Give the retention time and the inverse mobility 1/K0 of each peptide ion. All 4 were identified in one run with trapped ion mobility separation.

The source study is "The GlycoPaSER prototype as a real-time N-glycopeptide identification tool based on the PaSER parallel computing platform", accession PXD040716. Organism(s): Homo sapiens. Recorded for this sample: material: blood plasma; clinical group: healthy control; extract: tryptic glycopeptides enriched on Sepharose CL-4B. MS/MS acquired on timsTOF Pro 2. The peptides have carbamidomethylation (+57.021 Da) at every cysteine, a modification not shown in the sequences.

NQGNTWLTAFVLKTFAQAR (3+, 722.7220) RT 23.4 min; 1/K0 = 1.023
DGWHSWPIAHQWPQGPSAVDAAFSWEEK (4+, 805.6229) RT 19.9 min; 1/K0 = 1.065
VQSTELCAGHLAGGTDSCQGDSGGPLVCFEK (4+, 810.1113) RT 15.1 min; 1/K0 = 0.994
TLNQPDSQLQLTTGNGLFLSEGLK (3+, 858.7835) RT 19.1 min; 1/K0 = 1.082